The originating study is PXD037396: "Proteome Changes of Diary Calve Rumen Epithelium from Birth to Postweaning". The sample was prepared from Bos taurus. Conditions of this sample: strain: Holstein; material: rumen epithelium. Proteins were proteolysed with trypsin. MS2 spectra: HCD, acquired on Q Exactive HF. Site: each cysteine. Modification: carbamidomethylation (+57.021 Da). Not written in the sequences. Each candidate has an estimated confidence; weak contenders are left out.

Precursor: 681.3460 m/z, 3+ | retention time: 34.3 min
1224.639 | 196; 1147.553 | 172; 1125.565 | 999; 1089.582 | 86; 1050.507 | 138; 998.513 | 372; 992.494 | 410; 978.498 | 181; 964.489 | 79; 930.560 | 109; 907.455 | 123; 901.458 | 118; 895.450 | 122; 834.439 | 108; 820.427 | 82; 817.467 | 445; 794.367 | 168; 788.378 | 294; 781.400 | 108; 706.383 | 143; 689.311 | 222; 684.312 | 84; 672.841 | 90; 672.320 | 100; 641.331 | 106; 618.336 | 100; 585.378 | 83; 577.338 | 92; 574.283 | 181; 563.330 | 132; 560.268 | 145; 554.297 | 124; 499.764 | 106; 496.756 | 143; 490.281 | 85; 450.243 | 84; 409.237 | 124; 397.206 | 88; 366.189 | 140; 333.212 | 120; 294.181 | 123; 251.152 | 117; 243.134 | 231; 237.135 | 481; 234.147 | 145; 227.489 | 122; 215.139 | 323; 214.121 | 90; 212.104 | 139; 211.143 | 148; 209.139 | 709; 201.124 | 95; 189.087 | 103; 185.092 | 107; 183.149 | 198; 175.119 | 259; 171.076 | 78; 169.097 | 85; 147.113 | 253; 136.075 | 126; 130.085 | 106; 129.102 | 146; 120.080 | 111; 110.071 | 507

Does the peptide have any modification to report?
No modifications to list.

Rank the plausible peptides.
  LHQALQETEPNYQALMR | high

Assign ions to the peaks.
110.071 Imm-H, 136.075 Imm-Y, 175.119 y_1, 237.135 y_4-NH3^2, 251.152 b_2, 450.243 b_4, 490.281 y_4, 496.756 y_8^2, 563.330 b_5, 574.283 b_10^2, 618.336 y_5, 781.400 y_6, 788.378 y_13-NH3^2, 820.427 b_7, 895.450 y_7, 992.494 y_8, 1050.507 b_9, 1147.553 b_10

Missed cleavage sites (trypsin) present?
Missed sites: 0.